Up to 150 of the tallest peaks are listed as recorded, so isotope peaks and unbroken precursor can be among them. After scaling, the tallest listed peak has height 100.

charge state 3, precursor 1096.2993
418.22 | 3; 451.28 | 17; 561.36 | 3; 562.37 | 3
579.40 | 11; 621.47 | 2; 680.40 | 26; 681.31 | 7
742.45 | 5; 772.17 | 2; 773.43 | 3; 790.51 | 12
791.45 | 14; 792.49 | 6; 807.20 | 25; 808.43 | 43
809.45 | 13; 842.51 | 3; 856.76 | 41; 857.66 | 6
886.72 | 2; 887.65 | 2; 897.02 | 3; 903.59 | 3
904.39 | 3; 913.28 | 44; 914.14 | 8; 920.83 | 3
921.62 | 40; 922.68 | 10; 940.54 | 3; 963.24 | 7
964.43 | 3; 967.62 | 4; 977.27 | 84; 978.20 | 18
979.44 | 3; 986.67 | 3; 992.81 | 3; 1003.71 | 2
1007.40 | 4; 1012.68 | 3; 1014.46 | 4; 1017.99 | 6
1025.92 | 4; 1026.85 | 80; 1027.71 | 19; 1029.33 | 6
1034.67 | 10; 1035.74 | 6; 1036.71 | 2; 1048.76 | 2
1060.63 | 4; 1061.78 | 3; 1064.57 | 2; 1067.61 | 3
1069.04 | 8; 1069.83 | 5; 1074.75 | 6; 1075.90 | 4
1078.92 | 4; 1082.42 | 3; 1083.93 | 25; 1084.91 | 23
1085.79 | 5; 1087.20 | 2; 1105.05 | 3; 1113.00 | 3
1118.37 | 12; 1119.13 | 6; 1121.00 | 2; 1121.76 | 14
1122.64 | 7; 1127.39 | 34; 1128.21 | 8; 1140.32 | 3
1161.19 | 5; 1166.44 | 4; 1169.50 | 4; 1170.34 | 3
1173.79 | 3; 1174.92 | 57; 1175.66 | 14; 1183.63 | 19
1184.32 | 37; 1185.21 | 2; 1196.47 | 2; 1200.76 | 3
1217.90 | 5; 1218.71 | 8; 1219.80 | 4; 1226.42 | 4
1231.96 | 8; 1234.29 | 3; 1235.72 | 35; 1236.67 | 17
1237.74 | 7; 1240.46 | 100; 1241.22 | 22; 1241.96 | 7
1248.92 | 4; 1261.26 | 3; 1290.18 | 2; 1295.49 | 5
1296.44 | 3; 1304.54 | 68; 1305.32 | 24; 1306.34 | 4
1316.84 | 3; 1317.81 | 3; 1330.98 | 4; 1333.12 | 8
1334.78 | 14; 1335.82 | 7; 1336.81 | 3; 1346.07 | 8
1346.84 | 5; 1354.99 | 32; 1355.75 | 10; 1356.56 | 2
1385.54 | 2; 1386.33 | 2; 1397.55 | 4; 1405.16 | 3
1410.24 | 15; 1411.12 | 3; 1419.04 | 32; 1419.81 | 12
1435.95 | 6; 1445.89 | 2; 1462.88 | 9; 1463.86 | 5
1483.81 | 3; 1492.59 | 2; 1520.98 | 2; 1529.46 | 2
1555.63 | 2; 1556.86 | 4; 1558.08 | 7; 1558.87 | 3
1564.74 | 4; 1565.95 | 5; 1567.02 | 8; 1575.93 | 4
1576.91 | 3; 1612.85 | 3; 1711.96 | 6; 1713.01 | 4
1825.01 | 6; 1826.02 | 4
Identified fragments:
451.28	y_1+ +K[+304.2071]
579.40	y_2+ +Q
680.40	y_3+ +T
808.43	y_4+ +Q
921.62	y_5+ +I
1034.67	y_6+ +L
1121.76	y_7+ +S
1235.72	y_8+ +N
1334.78	y_9+ +V
1462.88	y_10+ +Q
1575.93	y_11+ +L
418.22	b_1+ +[+304.2071]-L
1483.81	b_11+
1612.85	b_12+ +E
807.20	b_12++
1711.96	b_13+ +V
856.76	b_13++
1825.01	b_14+ +L
913.28	b_14++
977.27	b_15++ +Q
1026.85	b_16++ +V
1083.93	b_17++ +N
1127.39	b_18++ +S
1183.63	b_19++ +L
1240.46	b_20++ +I
1304.54	b_21++ +Q
1354.99	b_22++ +T
1419.04	b_23++ +Q
562.37	y_2-NH3+
790.51	y_4-H2O+
791.45	y_4-NH3+
903.59	y_5-H2O+
1218.71	y_8-NH3+
1118.37	b_18-H2O++
1174.92	b_19-H2O++
1410.24	b_23-NH3++ or b_23-H2O++
681.31	y_3+ isotope
792.49	y_4-NH3+ isotope
809.45	y_4+ isotope
922.68	y_5+ isotope
1035.74	y_6+ isotope
1122.64	y_7+ isotope
1219.80	y_8-NH3+ isotope
1236.67	y_8+ isotope
1335.82	y_9+ isotope
1463.86	y_10+ isotope
1576.91	y_11+ isotope
1713.01	b_13+ isotope
1826.02	b_14+ isotope
Match: [+304.2071]-LTPRPTAAELEEVLQVNSLIQTQK[+304.2071]
Chance of being right: 0.99
Also possible: n/a
Mods: a TMTpro tag on the N-terminus and a TMTpro tag on K24
Calculated mass: 3285.8793 Da
Explained intensity: 66%
Bond coverage: 14 of 23
Source protein: Extended synaptotagmin-1 (ESYT1, Q9BSJ8)
Residues: 768-791
Residues whose order the peaks leave open: T2-E11

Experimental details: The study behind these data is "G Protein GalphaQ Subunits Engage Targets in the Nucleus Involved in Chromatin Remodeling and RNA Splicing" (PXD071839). The sample is from Homo sapiens. Recorded for this sample: strain: HEK293A; material: cells; extract: streptavidin pulldown of biotinylated proteins; multiplexed conditions: Galphaq(Q209L)-TurboID, Galphaq(wild type)-TurboID, TurboID-CaaX control. Digestion of the proteins employed trypsin. Fragment spectra were generated by CID and measured on Orbitrap Fusion. Fragment masses are of low resolution, good to about 0.5 m/z.